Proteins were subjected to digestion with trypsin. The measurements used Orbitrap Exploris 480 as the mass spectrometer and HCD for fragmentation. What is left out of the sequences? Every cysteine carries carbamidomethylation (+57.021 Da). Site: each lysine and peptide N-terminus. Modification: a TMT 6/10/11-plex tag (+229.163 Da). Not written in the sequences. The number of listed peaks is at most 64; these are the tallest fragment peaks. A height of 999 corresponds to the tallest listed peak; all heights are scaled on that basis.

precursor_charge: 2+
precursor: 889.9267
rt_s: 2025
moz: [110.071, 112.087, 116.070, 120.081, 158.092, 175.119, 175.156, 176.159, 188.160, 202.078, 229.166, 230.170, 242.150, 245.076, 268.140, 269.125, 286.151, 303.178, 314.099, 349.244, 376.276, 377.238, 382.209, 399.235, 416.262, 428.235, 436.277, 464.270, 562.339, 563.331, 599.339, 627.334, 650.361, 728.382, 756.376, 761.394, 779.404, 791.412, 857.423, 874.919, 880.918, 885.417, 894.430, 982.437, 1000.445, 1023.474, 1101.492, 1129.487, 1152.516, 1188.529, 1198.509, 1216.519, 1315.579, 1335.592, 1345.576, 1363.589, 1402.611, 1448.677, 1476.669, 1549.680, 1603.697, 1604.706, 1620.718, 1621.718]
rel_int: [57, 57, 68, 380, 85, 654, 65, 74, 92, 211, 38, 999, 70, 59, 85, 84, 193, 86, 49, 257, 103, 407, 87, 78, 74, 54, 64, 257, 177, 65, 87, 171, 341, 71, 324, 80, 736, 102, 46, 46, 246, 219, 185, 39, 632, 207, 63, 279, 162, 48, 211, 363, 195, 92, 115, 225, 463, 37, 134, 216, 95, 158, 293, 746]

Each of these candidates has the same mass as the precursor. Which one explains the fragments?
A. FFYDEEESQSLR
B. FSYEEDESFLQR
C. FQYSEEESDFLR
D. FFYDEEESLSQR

Selected: B, FSYEEDESFLQR. Tally of matched b and y ions: 4 for A, 21 for B, 4 for C and 6 for D.

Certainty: 0.99
Peak assignments: 175.12 = y_1 | 303.18 = y_2 | 416.26 = y_3 | 563.33 = y_4 | 650.36 = y_5 | 779.40 = y_6 | 894.43 = y_7 | 1023.47 = y_8 | 1152.52 = y_9 | 1315.58 = y_10 | 1402.61 = y_11 | 377.24 = b_1 | 464.27 = b_2 | 627.33 = b_3 | 756.38 = b_4 | 885.42 = b_5 | 1000.45 = b_6 | 1129.49 = b_7 | 1216.52 = b_8 | 1363.59 = b_9 | 1476.67 = b_10 | 158.09 = y_1-NH3 | 286.15 = y_2-NH3 | 399.24 = y_3-NH3 | 761.39 = y_6-H2O | 982.44 = b_6-H2O | 1198.51 = b_8-H2O | 1345.58 = b_9-H2O | 349.24 = a_1 | 436.28 = a_2 | 599.34 = a_3 | 728.38 = a_4 | 857.42 = a_5 | 1101.49 = a_7 | 1188.53 = a_8 | 1335.59 = a_9 | 1448.68 = a_10 | 880.92 = p-H2O^2 | 242.15 = int LQ | 245.08 = int ED | 112.09 = Imm-R-NH3 | 120.08 = Imm-F | 230.17 = whole tag